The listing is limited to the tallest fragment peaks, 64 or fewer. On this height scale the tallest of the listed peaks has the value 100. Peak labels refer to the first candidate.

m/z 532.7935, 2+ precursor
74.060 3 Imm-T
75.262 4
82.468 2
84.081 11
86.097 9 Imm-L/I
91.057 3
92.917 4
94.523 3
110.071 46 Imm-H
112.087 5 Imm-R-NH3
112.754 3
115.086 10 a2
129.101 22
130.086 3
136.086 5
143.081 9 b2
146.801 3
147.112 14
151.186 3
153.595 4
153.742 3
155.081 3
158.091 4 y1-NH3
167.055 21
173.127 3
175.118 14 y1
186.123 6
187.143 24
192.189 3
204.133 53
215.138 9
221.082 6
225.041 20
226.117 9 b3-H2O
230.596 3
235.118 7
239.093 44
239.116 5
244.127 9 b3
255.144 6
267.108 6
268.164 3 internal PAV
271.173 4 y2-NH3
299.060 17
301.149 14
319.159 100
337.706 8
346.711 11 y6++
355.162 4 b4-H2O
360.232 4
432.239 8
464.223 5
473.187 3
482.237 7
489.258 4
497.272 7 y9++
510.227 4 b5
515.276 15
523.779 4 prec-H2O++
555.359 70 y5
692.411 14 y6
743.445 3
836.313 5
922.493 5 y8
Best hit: AATEHPAVLR
Est. probability: 99%
Modifications: none; Error: -4.7 ppm; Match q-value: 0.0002; Precursor neutral mass: 1063.572 Da; Residues the ladder does not order: P6-L9

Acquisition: Origin (species): Nitrospira moscoviensis. Conditions of this sample: run type: fraction series; strain: M-1; genome: NZ_CP011801.1; material: cells; medium: NOB mineral salts medium with nitrite; setting: membrane bioreactor, steady state; extract: soluble protein fraction, high pH reversed-phase fractionated; fraction: high pH fraction 2. The proteins were cleaved with trypsin. The measurements were made on Q Exactive.